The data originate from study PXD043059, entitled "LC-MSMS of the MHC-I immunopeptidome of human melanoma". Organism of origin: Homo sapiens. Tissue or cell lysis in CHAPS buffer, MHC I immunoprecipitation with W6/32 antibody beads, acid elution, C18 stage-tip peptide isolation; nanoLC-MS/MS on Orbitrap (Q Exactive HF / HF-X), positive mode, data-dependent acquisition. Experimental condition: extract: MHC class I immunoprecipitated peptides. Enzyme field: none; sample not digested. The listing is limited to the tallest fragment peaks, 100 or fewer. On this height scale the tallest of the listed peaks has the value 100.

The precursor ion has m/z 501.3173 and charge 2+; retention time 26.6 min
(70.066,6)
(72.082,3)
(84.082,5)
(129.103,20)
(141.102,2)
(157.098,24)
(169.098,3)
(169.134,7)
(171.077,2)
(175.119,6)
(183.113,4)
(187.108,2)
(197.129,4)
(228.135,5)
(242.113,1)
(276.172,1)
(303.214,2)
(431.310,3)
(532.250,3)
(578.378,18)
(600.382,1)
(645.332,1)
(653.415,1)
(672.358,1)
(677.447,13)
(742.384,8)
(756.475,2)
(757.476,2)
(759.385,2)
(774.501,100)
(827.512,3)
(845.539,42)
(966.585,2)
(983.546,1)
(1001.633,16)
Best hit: GVAPVFKKR [0.99]
Precursor error: +1.9 ppm; Share of listed intensity explained: 90%; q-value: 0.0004; Observed mass: 1000.620 Da; Order not fixed by the main ion series: G1-V2
Peak identities:
175.119: y_1
303.214: y_2
431.310: y_3
578.378: y_4
677.447: y_5
774.501: y_6
845.539: y_7
157.098: b_2
228.135: b_3
827.512: b_8
757.476: y_6-NH3
129.103: a_2
1001.633: prec
141.102: internal-AP-CO
169.098: internal-AP
169.134: internal-PV-CO
197.129: internal-PV
276.172: internal-FK
70.066: imm P
72.082: imm V
84.082: imm K-NH3